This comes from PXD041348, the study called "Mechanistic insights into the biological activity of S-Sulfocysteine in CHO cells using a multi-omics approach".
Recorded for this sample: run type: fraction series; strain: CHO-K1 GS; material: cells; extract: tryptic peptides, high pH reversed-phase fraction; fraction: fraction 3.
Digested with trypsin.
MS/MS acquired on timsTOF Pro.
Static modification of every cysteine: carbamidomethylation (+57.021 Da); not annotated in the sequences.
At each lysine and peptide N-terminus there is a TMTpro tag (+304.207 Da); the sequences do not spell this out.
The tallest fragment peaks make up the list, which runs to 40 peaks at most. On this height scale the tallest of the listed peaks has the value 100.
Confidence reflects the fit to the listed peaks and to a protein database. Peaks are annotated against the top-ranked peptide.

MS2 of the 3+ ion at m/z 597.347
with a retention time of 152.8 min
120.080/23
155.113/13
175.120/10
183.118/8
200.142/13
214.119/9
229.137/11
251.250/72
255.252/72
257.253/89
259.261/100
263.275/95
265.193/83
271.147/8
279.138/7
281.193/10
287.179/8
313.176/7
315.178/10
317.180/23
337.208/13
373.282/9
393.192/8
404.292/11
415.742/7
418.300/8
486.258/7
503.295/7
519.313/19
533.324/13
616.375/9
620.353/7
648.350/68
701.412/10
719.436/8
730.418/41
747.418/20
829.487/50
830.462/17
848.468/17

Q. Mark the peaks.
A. 175.12 is y1 +R, 503.30 is y4 +LTN, 616.38 is y5 +I, 730.42 is y6 +N, 829.49 is y7 +V, 519.31 is b2 +VD, 648.35 is b3 +E, 747.42 is b4 +V, 848.47 is b5 +T, 830.46 is b5-H2O, 620.35 is a3

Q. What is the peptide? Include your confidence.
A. VDEVTIVNILTNR
Posterior probability: 0.99
Also possible: none found

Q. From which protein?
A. Annexin (Anxa2, A0A8C2QG32), residues 51 to 63; number of other genes with the same peptide: 1.

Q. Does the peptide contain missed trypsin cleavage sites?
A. Missed sites: 0.